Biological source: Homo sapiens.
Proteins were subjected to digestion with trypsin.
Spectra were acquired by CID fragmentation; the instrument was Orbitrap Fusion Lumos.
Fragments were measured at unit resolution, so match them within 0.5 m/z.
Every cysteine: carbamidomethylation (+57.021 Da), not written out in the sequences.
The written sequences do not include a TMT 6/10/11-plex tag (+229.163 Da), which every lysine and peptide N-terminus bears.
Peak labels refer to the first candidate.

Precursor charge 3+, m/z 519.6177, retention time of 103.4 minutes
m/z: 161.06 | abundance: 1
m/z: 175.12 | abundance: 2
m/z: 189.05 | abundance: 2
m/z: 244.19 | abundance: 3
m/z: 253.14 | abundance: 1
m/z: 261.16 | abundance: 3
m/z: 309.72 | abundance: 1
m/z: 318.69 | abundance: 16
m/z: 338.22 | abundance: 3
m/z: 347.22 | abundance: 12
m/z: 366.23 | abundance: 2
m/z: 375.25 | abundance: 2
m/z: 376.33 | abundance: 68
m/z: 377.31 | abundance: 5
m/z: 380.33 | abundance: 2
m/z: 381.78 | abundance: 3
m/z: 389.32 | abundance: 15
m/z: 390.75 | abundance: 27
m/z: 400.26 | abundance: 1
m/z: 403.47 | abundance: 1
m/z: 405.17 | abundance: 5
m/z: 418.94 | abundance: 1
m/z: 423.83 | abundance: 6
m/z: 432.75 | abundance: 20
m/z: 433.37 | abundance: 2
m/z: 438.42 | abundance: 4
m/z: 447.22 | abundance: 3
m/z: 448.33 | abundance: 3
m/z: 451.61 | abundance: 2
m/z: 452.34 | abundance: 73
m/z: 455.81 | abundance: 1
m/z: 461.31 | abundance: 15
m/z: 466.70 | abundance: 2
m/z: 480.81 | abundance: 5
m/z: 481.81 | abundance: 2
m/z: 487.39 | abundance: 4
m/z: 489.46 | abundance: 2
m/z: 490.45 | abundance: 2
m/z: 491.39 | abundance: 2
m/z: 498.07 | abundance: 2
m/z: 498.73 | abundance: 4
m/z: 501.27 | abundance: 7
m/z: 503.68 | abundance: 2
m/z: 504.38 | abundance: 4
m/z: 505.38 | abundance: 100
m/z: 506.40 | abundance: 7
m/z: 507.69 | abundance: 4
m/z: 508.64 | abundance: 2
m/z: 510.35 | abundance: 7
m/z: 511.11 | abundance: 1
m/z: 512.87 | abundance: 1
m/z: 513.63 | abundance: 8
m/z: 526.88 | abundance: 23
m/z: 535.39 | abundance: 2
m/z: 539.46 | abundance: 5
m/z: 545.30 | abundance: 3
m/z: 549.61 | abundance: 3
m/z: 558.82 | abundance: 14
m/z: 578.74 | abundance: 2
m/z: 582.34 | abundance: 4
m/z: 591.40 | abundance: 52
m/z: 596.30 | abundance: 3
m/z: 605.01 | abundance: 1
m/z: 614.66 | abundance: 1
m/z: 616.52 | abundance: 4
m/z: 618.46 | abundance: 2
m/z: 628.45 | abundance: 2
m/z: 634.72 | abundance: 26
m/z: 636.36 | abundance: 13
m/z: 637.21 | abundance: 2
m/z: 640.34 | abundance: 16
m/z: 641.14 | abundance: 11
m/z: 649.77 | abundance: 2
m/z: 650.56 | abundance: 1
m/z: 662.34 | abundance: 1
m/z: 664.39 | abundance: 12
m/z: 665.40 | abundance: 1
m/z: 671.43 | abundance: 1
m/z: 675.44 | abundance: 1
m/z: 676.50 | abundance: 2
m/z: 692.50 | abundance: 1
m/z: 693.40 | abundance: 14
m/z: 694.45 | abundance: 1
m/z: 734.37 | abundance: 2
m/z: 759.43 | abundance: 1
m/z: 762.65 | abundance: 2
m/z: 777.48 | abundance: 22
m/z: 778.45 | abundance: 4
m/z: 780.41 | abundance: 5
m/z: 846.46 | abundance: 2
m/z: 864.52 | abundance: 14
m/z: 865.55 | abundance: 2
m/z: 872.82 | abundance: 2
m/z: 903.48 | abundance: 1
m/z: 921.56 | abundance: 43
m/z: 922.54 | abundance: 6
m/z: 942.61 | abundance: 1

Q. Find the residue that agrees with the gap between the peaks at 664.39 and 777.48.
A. The difference is 113.09, which corresponds to leucine or isoleucine (L/I), residue mass 113.08.

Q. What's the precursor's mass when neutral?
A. It is 1555.831 Da, since (m/z − 1.00728) × 3 gives that value.

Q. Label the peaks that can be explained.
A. 318.69 = y3^2+, 347.22 = y4^2+, 376.33 = y1, 377.31 = y1 13C, 389.32 = b5^2+, 390.75 = y5^2+, 432.75 = b6^2+, 447.22 = y6^2+, 448.33 = b2, 452.34 = b7-H2O^2+, 461.31 = b7^2+, 487.39 = y2-H2O, 505.38 = y2, 506.40 = y2 13C, 526.88 = b8^2+, 582.34 = b9-H2O^2+, 591.40 = b9^2+, 618.46 = y3-H2O, 636.36 = y3, 637.21 = y3 13C, 664.39 = b4, 665.40 = b4 13C, 693.40 = y4, 694.45 = y4 13C, 777.48 = b5, 778.45 = b5 13C, 780.41 = y5, 846.46 = b6-H2O, 864.52 = b6, 865.55 = b6 13C, 921.56 = b7, 922.54 = b7 13C

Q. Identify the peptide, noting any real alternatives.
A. AFSEISGMEK
Estimated probability: 0.99

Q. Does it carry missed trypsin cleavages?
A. Zero missed sites.

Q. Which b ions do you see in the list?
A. b2, b4, b5, b6, b7, b8 and b9.